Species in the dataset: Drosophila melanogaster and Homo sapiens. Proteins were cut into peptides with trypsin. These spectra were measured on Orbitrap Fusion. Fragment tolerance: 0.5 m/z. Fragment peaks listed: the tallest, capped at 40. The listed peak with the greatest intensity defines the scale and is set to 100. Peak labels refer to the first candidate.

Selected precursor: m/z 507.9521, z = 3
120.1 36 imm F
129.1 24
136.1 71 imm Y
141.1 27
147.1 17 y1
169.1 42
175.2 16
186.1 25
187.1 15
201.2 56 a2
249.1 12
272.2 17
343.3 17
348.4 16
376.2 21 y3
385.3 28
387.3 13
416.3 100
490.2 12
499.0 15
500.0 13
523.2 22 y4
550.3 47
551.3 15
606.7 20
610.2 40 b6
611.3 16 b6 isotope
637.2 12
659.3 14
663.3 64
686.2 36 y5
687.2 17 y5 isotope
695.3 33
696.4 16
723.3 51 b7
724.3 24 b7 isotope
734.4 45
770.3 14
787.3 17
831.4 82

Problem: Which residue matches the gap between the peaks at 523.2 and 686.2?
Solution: Subtraction gives 163.0, which matches the residue mass of tyrosine (Y) (163.1).

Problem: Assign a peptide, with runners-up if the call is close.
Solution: IDRPAGIIYFTQK, probability 99%

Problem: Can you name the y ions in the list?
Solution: y1, y3, y4 and y5.

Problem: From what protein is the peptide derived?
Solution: GH11341p (Rpn5, Q9V3Z4, Drosophila melanogaster), residues 447 to 459.